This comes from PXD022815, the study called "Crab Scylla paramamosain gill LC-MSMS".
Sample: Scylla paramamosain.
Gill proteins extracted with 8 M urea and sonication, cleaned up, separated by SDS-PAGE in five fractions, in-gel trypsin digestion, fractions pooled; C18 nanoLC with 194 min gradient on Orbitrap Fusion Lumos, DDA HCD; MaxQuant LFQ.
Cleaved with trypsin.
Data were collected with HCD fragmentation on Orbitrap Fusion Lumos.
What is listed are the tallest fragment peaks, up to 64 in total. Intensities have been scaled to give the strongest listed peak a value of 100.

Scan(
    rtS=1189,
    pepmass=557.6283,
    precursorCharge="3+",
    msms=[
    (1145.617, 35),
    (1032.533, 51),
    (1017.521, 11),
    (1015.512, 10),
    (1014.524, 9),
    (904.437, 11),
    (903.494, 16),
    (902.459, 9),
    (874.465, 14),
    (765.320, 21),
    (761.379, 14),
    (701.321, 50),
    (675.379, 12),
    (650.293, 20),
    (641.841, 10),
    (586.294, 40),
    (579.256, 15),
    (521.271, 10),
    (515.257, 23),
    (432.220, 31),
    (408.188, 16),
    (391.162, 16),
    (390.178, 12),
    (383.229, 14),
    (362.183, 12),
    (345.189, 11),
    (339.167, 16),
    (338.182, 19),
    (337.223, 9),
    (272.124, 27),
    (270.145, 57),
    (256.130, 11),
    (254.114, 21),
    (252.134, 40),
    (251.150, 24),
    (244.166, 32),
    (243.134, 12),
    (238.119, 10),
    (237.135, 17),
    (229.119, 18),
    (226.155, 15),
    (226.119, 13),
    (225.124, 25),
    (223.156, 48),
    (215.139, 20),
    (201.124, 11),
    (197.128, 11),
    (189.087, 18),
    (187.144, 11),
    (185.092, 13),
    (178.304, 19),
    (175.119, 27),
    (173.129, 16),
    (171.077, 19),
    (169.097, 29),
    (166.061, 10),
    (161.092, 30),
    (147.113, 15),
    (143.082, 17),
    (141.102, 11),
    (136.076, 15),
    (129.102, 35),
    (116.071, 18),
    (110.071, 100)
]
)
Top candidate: TSTVHIELDRTSSPK
Estimated confidence: 99%
Also possible: n/a
Modifications: none
Chemical formula: C70H119N21O26
Precursor mass error: -0.3 ppm
Intensity explained: 37%
Bond coverage: 8 of 14
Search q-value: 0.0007
Measured neutral mass: 1669.863 Da
Ion assignments:
  110.07 immonium H
  129.10 y1-H2O
  147.11 y1
  161.09 a2
  171.08 b2-H2O
  189.09 b2
  226.16 y2-H2O
  244.17 y2
  272.12 b3-H2O
  338.18 int TVH
  345.19 int RTS
  432.22 int RTSS
  641.84 y11²⁺
  675.38 y6
  903.49 y8
  1014.52 y9-H2O
  1015.51 y9-NH3
  1032.53 y9
  1145.62 y10